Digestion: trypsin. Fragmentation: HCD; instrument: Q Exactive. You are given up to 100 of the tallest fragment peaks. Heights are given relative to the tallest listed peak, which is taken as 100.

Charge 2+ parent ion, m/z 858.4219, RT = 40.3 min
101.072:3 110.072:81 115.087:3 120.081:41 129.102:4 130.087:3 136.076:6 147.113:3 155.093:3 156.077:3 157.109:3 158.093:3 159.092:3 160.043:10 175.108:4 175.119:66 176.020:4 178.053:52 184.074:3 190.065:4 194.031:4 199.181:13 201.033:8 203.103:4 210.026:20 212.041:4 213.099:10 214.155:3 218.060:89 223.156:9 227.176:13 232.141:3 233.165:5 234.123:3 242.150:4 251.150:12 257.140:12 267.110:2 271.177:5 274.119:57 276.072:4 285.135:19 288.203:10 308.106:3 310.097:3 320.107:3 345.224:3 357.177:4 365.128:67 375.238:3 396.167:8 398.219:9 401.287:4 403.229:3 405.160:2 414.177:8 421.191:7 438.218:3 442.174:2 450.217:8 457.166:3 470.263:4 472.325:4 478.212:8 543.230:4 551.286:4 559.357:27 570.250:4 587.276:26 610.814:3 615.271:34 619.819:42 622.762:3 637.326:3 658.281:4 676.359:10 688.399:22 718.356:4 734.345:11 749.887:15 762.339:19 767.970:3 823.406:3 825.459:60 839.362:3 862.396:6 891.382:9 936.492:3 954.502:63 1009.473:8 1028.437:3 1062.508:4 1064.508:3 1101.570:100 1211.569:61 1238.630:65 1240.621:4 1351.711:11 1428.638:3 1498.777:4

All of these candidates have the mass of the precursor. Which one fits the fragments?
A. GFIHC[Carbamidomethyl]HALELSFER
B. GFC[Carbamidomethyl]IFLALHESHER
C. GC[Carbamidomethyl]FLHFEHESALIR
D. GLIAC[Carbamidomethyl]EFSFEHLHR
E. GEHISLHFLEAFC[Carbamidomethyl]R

C, i.e. GC[Carbamidomethyl]FLHFEHESALIR. The b and y ion matches total 4 for A, 7 for B, 26 for C, 1 for D and 2 for E.

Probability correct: 99%
Peaks accounted for: 175.119 -> y1, 288.203 -> y2, 401.287 -> y3, 472.325 -> y4, 559.357 -> y5, 688.399 -> y6, 825.459 -> y7, 954.502 -> y8, 1101.570 -> y9, 551.286 -> y9 2+, 1238.630 -> y10, 619.819 -> y10 2+, 1351.711 -> y11, 676.359 -> y11 2+, 1498.777 -> y12, 749.887 -> y12 2+, 218.060 -> b2, 365.128 -> b3, 478.212 -> b4, 615.271 -> b5, 762.339 -> b6, 891.382 -> b7, 1028.437 -> b8, 622.762 -> b10 2+, 658.281 -> b11 2+, 1428.638 -> b12, 157.109 -> y1-H2O, 158.093 -> y1-NH3, 271.177 -> y2-NH3, 936.492 -> y8-H2O, 610.814 -> y10-H2O 2+, 190.065 -> a2, 450.217 -> a4, 587.276 -> a5, 734.345 -> a6, 199.181 -> internal LI-CO, 223.156 -> internal LH-CO, 227.176 -> internal LI, 251.150 -> internal LH, 257.140 -> internal HF-CO, 267.110 -> internal EH, 285.135 -> internal HF, 308.106 -> internal C[Carbamidomethyl]F, 396.167 -> internal HFE-H2O, 398.219 -> internal FLH, 414.177 -> internal HFE, 421.191 -> internal C[Carbamidomethyl]FL, 110.072 -> Imm-H, 120.081 -> Imm-F